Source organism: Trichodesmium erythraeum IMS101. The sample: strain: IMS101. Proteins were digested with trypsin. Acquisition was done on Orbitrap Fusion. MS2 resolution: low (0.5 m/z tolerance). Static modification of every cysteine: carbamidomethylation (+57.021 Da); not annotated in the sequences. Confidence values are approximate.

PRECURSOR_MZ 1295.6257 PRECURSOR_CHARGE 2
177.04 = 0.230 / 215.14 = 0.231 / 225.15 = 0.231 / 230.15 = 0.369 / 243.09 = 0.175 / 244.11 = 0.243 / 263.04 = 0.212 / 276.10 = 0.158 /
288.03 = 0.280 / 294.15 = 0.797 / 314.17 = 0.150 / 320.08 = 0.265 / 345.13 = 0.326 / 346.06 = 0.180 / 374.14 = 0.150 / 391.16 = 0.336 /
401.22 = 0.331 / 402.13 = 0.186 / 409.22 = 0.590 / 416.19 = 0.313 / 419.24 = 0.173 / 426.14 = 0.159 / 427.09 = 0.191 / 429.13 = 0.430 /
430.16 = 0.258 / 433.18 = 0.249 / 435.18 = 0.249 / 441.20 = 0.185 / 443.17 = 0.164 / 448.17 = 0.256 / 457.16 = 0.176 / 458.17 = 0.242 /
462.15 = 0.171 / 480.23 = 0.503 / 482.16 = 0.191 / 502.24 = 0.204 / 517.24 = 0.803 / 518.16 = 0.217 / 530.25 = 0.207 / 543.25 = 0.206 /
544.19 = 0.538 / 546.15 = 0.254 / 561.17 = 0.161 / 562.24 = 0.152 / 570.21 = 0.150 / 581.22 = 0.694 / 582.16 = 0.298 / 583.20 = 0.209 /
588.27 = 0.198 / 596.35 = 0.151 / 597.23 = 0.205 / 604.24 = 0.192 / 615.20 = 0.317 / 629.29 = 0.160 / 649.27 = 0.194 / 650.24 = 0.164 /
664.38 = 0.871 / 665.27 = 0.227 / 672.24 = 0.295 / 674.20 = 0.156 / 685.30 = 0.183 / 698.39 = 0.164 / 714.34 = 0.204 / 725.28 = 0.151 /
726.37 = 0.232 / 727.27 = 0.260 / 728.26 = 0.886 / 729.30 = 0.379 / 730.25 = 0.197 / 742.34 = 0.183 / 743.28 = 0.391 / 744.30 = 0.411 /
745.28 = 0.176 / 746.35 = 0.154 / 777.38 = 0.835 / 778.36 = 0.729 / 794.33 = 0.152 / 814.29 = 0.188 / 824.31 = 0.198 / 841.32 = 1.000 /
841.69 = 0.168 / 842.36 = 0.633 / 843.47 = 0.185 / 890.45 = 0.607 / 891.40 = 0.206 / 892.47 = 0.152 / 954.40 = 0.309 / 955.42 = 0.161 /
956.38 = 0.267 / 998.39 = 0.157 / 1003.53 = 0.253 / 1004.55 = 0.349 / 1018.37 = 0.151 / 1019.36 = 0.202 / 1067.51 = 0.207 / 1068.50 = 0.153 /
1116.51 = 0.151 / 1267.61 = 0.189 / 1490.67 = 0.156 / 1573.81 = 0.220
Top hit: ELGFDQAQM[+15.9949]TDASLLILFTADM[+15.9949]K, 99%
Mods: oxidation on M9 and oxidation on M22 | Calculated mass: 2589.2342 Da | Mass error: +1.0 ppm | Explained intensity: 35% | Protein match: Nitroreductase (Tery_2657, Q111H3) | Protein positions: 62-84 | Protein's organism: Trichodesmium erythraeum
Labelled peaks:
215.14	a2
225.15	b2-H2O
243.09	b2
276.10	y2-H2O
294.15	y2
409.22	y3
419.24	a4
429.13	b4-H2O
462.15	y4-H2O
480.23	y4
544.19	b5-H2O
581.22	y5
582.16	y5 isotope
672.24	b6-H2O
728.26	y6
729.30	y6 isotope
743.28	b7-H2O
744.30	b7-NH3
745.28	b7-NH3 isotope
824.31	y7-NH3
841.32	y7
954.40	y8
955.42	y8 isotope
1018.37	b9-H2O
1019.36	b9-NH3
1067.51	y9
1068.50	y9 isotope
1267.61	y11